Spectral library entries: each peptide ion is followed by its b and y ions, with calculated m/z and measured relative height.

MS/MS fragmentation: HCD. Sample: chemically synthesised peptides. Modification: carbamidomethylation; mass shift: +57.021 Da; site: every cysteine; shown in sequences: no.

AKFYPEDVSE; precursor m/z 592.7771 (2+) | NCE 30
148.060	519	y1
200.139	140	b2
235.092	999	y2
304.166	40	b5(2+)
334.161	30	y3
347.208	90	b3
426.200	50	b7(2+)
449.188	20	y4
510.271	330	b4
519.251	30	b9(2+)
578.230	20	y5
607.324	20	b5
675.283	470	y6
736.366	70	b6
838.346	40	y7
851.393	290	b7
950.462	230	b8
1037.494	80	b9

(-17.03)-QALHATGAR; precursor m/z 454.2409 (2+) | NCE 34
175.119	170	y1
183.076	20	b2
246.156	20	y2
303.178	110	y3
306.664	569	y6(2+)
363.206	50	y7(2+)
404.225	430	y4
433.219	290	b4
475.262	999	y5
504.257	70	b5
605.304	20	b6
612.321	210	y6
662.326	30	b7

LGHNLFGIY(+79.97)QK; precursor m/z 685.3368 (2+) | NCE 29
147.113	180	y1
275.171	70	y2
308.172	390	b3
422.215	310	b4
518.201	420	y3
535.299	230	b5
600.284	999	y9(2+)
628.795	320	y10(2+)
631.285	60	y4
682.367	290	b6
688.307	549	y5
739.389	100	b7
835.375	619	y6
852.473	190	b8
948.459	330	y7
1062.502	549	y8
1095.502	110	b9
1223.561	80	b10
1256.582	20	y10

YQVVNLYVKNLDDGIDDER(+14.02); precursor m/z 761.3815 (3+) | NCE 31
189.135	240	y1
292.129	999	b2
318.177	380	y2
391.198	390	b3
490.266	110	b4
548.231	120	y4
652.310	250	y11(2+)
701.844	110	y12(2+)
718.337	370	y6
783.376	270	y13(2+)
833.364	260	y7
839.918	100	y14(2+)
896.939	400	y15(2+)
946.473	460	y16(2+)
948.391	200	y8
996.008	649	y17(2+)
1061.475	230	y9
1175.517	480	y10
1303.612	290	y11
1402.681	70	y12

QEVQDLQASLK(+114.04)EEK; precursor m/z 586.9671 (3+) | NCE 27
147.113	90	y1
258.108	100	b2
276.155	110	y2
324.172	10	y4(2+)
357.177	330	b3
380.714	80	y5(2+)
405.198	120	y3
424.230	180	y6(2+)
459.748	150	y7(2+)
485.235	90	b4
523.777	80	y8(2+)
580.320	100	y9(2+)
600.262	589	b5
637.833	130	y10(2+)
647.336	480	y4
701.862	170	y11(2+)
713.346	220	b6
742.373	30	b12(2+)
751.396	150	y12(2+)
760.420	330	y5
806.894	20	b13(2+)
815.918	20	y13(2+)
841.405	70	b7
847.452	799	y6
912.442	20	b8
918.489	999	y7
1046.548	230	y8
1159.632	20	y9
1274.659	40	y10

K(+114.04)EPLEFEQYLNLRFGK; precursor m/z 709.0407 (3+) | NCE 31
147.113	30	y1
204.134	30	y2
351.203	50	y3
367.719	20	y6(2+)
372.188	300	b2
424.261	40	y7(2+)
429.721	10	b6(2+)
469.241	10	b3
494.243	30	b7(2+)
505.793	50	y8(2+)
507.304	80	y4
558.272	20	b8(2+)
569.822	30	y9(2+)
582.325	30	b4
620.388	70	y5
634.343	30	y10(2+)
639.804	10	b9(2+)
707.878	70	y11(2+)
711.367	110	b5
734.431	240	y6
772.399	90	y12(2+)
828.941	50	y13(2+)
847.515	210	y7
858.436	80	b6
877.467	999	y14(2+)
941.989	40	y15(2+)
987.478	50	b7
1010.578	160	y8
1115.537	50	b8
1138.637	70	y9
1267.679	40	y10
1278.600	10	b9
1414.748	30	y11
1543.790	10	y12

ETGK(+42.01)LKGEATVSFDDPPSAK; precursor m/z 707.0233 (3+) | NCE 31
147.113	40	y1
231.098	10	b2
305.182	10	y3
402.235	80	y4
458.225	20	b4
499.287	999	y5
571.309	20	b5
614.314	80	y6
729.341	170	y7
876.410	130	y8
885.468	30	b8
944.986	30	y18(2+)
956.505	60	b9
963.442	310	y9
1057.552	60	b10
1062.510	40	y10
1156.621	20	b11
1163.558	10	y11
1243.653	10	b12

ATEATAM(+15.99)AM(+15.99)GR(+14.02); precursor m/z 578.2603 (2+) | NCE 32
173.092	749	b2
189.135	589	y1
246.156	320	y2
302.135	509	b3
373.172	280	b4
464.229	480	y4
611.264	699	y5
682.301	739	y6
783.349	999	y7
854.386	500	y8

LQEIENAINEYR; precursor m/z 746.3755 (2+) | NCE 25
175.119	90	y1
242.150	919	b2
338.182	180	y2
371.193	749	b3
467.225	90	y3
484.277	180	b4
581.268	430	y4
613.319	80	b5
625.804	40	y10(2+)
689.833	110	y11(2+)
694.352	370	y5
727.362	30	b6
765.389	230	y6
798.399	100	b7
879.432	470	y7
911.483	60	b8
1008.474	819	y8
1025.526	10	b9
1121.559	500	y9
1154.569	30	b10
1250.601	999	y10

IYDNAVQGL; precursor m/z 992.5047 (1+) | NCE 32
132.102	120	y1
189.123	30	y2
277.155	250	b2
317.182	200	y3
392.182	300	b3
416.250	50	y4
506.225	190	b4
577.262	999	b5
676.330	170	b6